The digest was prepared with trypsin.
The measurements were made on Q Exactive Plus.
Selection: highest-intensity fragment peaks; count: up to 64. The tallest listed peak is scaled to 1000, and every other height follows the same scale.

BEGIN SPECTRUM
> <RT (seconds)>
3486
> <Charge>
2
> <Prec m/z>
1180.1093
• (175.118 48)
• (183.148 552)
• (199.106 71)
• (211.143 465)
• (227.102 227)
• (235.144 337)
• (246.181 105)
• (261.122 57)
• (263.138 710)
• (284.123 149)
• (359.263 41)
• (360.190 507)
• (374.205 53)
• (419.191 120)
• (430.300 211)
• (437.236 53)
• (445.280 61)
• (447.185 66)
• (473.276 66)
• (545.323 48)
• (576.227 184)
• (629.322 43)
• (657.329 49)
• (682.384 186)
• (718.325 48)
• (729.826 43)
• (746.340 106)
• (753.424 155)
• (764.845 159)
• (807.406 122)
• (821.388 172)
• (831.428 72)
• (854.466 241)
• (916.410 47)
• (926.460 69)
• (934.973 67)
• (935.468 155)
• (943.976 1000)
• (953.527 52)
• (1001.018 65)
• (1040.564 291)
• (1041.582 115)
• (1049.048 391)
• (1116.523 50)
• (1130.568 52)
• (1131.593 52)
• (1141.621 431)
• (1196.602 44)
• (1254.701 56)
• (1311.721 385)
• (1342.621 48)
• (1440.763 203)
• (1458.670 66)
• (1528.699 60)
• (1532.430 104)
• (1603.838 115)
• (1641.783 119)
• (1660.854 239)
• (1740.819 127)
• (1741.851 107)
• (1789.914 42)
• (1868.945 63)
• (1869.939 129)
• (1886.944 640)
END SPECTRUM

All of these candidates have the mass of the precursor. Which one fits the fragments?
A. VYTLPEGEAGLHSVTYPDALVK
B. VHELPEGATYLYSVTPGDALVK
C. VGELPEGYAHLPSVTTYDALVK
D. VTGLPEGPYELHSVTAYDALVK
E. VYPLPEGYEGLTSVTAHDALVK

Answer: E

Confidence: secure, 99%
Fragment matches:
- y18++, 943.976
- b2, 263.138
- y18, 1886.944
- internal PL-CO, 183.148
- b3, 360.190
- internal PL, 211.143
- y11, 1141.621
- y20++, 1049.048
- y13, 1311.721
- a2, 235.144
- y10, 1040.564
- y8, 854.466
- y16, 1660.854
- internal PE, 227.102
- y4, 430.300
- y14, 1440.763
- y6, 682.384
- internal PEGYE, 576.227
- y7, 753.424
- y18-NH3++, 935.468
- internal PEG, 284.123
- y18-NH3, 1869.939
- y15, 1603.838
- y2, 246.181
- internal PE-CO, 199.106
- y18-H2O++, 934.973
- internal PEGY, 447.185
- b4, 473.276
- y18-H2O, 1868.945
- a4, 445.280
- internal YP, 261.122
- y12, 1254.701
- internal YPL, 374.205
- internal PLPE, 437.236
- y9, 953.527
- y21++, 1130.568
- y5, 545.323
- y17, 1789.914
- y3, 359.263